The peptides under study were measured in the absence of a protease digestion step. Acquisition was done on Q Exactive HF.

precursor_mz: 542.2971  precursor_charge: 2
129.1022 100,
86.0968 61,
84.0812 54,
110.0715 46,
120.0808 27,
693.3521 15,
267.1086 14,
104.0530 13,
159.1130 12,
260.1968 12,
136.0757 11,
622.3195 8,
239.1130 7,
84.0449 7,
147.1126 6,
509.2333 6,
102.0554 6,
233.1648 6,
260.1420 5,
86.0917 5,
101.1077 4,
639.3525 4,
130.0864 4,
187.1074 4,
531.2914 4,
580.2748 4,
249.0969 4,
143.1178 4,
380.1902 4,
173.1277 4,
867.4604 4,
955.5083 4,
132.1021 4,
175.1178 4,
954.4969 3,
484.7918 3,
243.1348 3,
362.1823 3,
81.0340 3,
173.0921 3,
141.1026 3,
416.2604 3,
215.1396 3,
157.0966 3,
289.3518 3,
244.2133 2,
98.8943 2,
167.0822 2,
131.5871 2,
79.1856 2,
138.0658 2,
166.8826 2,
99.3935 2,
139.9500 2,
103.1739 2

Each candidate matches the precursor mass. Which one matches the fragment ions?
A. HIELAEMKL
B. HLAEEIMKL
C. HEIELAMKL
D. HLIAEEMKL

It is C, HEIELAMKL.

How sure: high, 99%
Assigned peaks: 86.0968 (L/I immonium) | 84.0812 (K-NH3 immonium) | 110.0715 (H immonium) | 693.3521 (b6) | 267.1086 (b2) | 104.0530 (M immonium) | 260.1968 (y2) | 622.3195 (b5) | 239.1130 (a2) | 84.0449 (E-H2O immonium) | 509.2333 (b4) | 102.0554 (E immonium) | 101.1077 (K immonium) | 249.0969 (b2-H2O) | 380.1902 (b3) | 132.1021 (y1) | 362.1823 (b3-H2O)